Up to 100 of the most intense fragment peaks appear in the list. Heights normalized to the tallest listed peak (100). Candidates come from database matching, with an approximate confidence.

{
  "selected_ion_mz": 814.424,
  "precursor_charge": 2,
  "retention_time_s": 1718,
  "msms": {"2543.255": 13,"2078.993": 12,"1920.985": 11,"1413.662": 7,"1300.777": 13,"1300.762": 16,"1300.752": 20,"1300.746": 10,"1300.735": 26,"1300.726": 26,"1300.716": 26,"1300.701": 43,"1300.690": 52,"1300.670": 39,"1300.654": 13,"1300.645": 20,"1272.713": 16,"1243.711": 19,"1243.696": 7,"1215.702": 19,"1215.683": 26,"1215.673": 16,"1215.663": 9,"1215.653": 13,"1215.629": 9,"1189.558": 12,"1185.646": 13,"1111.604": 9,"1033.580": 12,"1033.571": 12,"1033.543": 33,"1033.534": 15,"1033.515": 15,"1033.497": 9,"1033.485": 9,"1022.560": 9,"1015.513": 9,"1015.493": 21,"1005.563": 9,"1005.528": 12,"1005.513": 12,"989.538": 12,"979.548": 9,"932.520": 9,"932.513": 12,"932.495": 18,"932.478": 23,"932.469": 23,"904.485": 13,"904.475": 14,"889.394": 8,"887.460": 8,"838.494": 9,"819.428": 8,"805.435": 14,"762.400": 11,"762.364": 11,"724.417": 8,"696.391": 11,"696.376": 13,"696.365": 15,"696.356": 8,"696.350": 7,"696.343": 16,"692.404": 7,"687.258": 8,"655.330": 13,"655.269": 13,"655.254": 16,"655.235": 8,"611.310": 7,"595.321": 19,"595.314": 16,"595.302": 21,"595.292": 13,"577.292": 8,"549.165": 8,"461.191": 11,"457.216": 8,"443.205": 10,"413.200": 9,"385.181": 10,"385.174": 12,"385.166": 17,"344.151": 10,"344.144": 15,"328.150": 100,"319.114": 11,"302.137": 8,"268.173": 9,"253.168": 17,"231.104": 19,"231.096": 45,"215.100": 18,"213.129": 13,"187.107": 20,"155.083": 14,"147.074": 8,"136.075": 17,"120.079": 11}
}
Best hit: DVEVYRAVTPLGPPD
Certainty: 0.99
Other possibilities: none found
PTMs: none
Molecular formula: C73H114N18O24
Calculated mass: 1626.8253 Da
Order taken from the database: D1-V2, A7-V8, P10-L11, P14-D15
Annotation:
231.096,y2 +PD
328.150,y3 +P
385.174,y4 +G
595.314,y6 +PL
696.356,y7 +T
1022.560,y10 +RAV
1185.646,y11 +Y
215.100,b2 +DV
344.144,b3 +E
443.205,b4 +V
762.364,b6 +YR
932.478,b8 +AV
1033.534,b9 +T
1300.690,b12 +PLG
577.292,y6-18
1005.528,y10-17
1015.513,b9-18
187.107,a2
904.485,a8
136.075,immonium Y

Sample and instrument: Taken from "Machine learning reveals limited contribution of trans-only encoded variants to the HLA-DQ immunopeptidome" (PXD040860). Biological source: Homo sapiens. Experimental condition: run type: fraction series; strain: IHW09043; material: HLA-homozygous B lymphoblastoid cells; medium: RPMI with 15% fetal bovine serum and sodium pyruvate; extract: HLA-DQ-bound peptides (SPVL3 antibody affinity eluate); fraction: RP-HPLC fraction 22. Protease: none. Data were collected on TripleTOF 5600.